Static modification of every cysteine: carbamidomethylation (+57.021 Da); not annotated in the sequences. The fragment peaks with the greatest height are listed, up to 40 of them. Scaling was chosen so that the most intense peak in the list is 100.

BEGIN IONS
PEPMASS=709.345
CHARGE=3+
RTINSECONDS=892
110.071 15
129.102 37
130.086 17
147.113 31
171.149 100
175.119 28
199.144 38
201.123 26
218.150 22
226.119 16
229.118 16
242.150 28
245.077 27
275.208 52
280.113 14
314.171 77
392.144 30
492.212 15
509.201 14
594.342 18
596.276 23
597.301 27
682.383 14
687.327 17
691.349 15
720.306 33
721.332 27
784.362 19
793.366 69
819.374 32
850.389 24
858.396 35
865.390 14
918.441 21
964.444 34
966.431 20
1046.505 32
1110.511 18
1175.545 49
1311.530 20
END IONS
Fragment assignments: 147.113: y1; 275.208: y2; 721.332: y6; 858.396: y7; 687.327: y11^2; 793.366: y13^2; 850.389: y14^2; 964.444: y16^2; 199.144: b2; 314.171: b3; 129.102: y1-H2O; 130.086: y1-NH3; 784.362: y13-H2O^2; 171.149: a2; 201.123: internal-DL-CO; 229.118: internal-DL; 110.071: Imm-H
Proposed peptides:
1. VVDLNPDKNCIHTDDDKK (99%)
Modified residues: only the fixed ones; Matched intensity: 54%; Bonds covered: 9 of 17; Residues the ladder does not order: P6-D7, K8-I11, T13-D16

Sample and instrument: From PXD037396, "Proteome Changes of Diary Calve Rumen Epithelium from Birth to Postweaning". The origin of the sample is Bos taurus. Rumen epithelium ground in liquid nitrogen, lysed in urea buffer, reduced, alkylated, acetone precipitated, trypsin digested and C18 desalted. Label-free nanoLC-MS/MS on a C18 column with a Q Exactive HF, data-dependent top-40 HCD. Proteolysis was carried out with trypsin. Instrument: Q Exactive HF; fragmentation: HCD.